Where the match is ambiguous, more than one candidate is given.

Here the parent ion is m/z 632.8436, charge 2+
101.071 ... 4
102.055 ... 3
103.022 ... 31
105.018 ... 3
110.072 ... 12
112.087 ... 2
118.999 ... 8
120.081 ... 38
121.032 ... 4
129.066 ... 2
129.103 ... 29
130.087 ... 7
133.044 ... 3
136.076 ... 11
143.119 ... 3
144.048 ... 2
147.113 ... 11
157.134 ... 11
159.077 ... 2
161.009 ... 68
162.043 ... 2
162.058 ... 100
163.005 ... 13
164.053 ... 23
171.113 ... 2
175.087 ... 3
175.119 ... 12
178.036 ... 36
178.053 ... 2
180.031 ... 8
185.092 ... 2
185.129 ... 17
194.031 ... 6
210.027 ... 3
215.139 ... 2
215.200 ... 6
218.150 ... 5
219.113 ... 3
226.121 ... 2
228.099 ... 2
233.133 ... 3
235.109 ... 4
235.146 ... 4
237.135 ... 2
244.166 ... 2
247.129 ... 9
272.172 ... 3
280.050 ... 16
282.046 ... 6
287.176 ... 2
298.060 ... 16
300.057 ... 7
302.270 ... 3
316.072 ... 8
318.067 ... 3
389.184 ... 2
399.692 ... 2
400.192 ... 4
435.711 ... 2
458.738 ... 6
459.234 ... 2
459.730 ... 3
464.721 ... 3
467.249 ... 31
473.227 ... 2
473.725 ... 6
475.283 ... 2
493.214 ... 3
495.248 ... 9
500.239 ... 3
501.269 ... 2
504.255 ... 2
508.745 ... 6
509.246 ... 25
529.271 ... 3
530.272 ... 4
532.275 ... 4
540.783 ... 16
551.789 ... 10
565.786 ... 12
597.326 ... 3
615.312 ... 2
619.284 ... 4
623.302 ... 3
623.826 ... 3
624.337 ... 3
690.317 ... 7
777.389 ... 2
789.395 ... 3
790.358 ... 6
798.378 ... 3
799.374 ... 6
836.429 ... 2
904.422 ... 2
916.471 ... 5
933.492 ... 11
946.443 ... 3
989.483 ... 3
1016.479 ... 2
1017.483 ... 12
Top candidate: ALFPSTYGRPR, probability 98%
Monoisotopic mass: 1263.6724 Da
Error: +0.2 ppm
Bonds covered: 5 of 10
Organism: Ectocarpus siliculosus
Neutral mass: 1263.673 Da
Residues the ladder does not order: P4-R9
Peak annotations:
  112.09 immonium R-17
  120.08 immonium F
  136.08 immonium Y
  157.13 a2
  175.12 y1
  185.13 b2
  272.17 y2
  458.74 y8-17^2
  467.25 y8^2
  532.28 y9-17^2
  540.78 y9^2
  597.33 y10^2
  916.47 y8-17
  933.49 y8

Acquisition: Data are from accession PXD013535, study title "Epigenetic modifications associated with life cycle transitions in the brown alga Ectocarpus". The sample is from Ectocarpus siliculosus. Sample conditions: strain: Ec32; material: histones from isolated nuclei; extract: acid-extracted histones, SDS-PAGE gel band, protease digest. The peptides result from digestion with trypsin. The instrument in this experiment was Q Exactive HF-X; ions were fragmented by HCD.